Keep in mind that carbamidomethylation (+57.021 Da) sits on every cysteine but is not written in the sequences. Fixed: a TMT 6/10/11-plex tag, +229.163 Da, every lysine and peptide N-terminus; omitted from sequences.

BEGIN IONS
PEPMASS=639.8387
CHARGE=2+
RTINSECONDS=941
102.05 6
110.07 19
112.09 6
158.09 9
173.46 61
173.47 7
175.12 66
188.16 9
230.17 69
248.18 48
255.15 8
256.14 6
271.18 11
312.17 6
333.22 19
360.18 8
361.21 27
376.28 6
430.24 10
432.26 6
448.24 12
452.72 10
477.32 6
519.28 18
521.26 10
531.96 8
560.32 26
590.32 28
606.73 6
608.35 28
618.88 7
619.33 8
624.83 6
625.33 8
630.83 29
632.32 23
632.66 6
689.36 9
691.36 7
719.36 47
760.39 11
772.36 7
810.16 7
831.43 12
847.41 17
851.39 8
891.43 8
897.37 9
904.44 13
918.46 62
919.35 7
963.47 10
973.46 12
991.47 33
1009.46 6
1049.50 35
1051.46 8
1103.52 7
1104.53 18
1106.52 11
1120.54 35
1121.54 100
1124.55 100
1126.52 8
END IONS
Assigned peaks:
175.12 y1
432.26 y4
560.32 y5
689.36 y6
760.39 y7
831.43 y8
918.46 y9
361.21 b1
448.24 b2
519.28 b3
590.32 b4
719.36 b5
847.41 b6
904.44 b7
991.47 b8
158.09 y1-NH3
271.18 y2-NH3
973.46 b8-H2O
333.22 a1
691.36 a5
963.47 a8
630.83 precursor-H2O^2
102.05 imm(E)
112.09 imm(R-NH3)
230.17 intact tag
Proposed sequence: MSAAEQGSLR (confidence 0.99)
PTMs: only the fixed ones | Elemental formula: C49[13C]4H92N15[15N]O18S | Calculated mass: 1277.6601 Da | Error: +2.2 ppm | Explained intensity: 45% | Protein: EF-hand calcium-binding domain-containing protein 5 (EFCAB5, A4FU69) | Species: Homo sapiens | Neutral mass: 1277.663 Da | Residues whose order the peaks leave open: none
Likely interfering peptide: CGFAGETGPR, charge 2, m/z 640.82; its peaks: y4 430.24, b6 851.39, y9 891.43, b8 1009.46

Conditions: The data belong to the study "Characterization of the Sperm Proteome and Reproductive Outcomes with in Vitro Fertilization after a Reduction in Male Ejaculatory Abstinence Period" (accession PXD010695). The material is from Homo sapiens. Conditions of this sample: material: sperm from semen; clinical group: normal. Proteolysis was carried out with trypsin. Spectra were acquired by HCD fragmentation; the instrument was Orbitrap Fusion.